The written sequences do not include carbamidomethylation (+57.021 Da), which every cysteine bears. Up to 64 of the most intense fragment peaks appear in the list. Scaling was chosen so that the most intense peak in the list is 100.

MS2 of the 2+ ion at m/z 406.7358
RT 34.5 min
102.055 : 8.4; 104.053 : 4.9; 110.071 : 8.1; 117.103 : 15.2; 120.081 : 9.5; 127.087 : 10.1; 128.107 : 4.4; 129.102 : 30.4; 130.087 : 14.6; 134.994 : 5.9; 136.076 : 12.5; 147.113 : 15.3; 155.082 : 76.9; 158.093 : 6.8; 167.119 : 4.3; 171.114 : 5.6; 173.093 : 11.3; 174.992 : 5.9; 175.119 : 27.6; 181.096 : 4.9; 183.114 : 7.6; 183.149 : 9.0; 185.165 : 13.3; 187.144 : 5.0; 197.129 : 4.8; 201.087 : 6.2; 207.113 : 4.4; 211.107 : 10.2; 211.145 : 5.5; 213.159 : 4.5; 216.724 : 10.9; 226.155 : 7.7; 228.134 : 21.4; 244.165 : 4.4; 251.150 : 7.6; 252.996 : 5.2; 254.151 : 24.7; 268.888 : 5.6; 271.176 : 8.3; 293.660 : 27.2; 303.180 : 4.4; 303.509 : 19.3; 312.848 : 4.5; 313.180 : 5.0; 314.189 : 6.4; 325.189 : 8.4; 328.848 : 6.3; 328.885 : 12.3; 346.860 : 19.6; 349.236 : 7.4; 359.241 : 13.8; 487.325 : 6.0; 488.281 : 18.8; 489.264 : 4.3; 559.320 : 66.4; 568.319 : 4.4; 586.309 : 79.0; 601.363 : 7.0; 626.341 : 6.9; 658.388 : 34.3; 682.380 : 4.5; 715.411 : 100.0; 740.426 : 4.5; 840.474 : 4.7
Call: PGVAEALR (firm, 99%)
PTMs: none
Share of listed intensity explained: 49%
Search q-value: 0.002
Protein: BrxA/BrxB family bacilliredoxin (KB449_25360, A0ABT6TNH5)
Residues the ladder does not order: A6-L7
Interpreted peaks: imm. E = 102.06; a2 = 127.09; b2 = 155.08; y1-NH3 = 158.09; int(VA) = 171.11; int(AE-CO) = 173.09; y1 = 175.12; int(AE) = 201.09; a3 = 226.16; int(GVA) = 228.13; b3 = 254.15; y2-NH3 = 271.18; b4 = 325.19; y3 = 359.24; y4 = 488.28; y5 = 559.32; y6 = 658.39; y7 = 715.41

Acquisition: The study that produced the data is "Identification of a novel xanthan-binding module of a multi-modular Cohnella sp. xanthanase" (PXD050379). Species of origin: Cohnella sp. Proteins were subjected to digestion with trypsin. The measurements used Q Exactive HF as the mass spectrometer and HCD for fragmentation.